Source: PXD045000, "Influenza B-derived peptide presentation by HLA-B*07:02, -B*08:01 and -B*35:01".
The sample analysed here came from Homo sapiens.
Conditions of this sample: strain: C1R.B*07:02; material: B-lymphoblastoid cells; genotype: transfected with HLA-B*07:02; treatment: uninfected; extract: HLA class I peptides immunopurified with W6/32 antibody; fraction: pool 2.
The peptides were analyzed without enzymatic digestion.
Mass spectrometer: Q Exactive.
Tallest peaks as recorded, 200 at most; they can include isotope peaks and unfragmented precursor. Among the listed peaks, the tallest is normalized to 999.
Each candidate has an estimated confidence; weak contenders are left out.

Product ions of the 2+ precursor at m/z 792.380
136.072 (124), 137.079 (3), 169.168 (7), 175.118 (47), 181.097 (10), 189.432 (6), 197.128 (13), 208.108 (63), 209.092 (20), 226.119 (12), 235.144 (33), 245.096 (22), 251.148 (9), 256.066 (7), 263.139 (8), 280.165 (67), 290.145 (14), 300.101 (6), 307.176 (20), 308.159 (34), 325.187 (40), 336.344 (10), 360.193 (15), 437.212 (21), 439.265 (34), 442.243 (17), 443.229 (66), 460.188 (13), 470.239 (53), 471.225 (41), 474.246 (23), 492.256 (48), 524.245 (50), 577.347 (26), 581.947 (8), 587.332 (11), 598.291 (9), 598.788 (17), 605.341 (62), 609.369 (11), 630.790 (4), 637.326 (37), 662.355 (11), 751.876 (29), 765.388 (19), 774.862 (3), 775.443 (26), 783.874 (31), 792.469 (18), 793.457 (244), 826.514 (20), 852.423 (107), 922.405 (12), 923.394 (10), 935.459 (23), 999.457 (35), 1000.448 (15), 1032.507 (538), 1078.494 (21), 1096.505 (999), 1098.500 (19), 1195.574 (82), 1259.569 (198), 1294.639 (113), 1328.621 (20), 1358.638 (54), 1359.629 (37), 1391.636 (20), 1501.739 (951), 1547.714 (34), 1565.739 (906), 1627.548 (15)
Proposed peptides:
1. QPVYPM[+15.9949]SQLSFDR - 0.99
Molecular formula: C70H106N18O22S; Monoisotopic mass: 1582.7450 Da; Cleavages seen: 11 of 12; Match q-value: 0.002; From protein: Tyrosine-protein kinase JAK1 (JAK1, P23458); Position in protein: 565-577; Species: Homo sapiens; Neutral mass: 1582.745 Da; Order not fixed by the main ion series: Q1-P2
Ions assigned: y1 = 175.118, b2-H2O = 208.108, b2-NH3 = 209.092, b2 = 226.119, y2 = 290.145, b3-H2O = 307.176, b3-NH3 = 308.159, b3 = 325.187, PVY internal = 360.193, y3 = 437.212, PM[+15.9949]SQ internal = 460.188, b4-H2O = 470.239, b4-NH3 = 471.225, y4 = 524.245, y5 = 637.326, y6 = 765.388, y7 = 852.423, y8-CH4SO = 935.459, y8 = 999.457, y9-CH4SO = 1032.507, y9-H2O = 1078.494, y9 = 1096.505, y10-CH4SO = 1195.574, y10 = 1259.569, y11-CH4SO = 1294.639, y11 = 1358.638, b12-H2O = 1391.636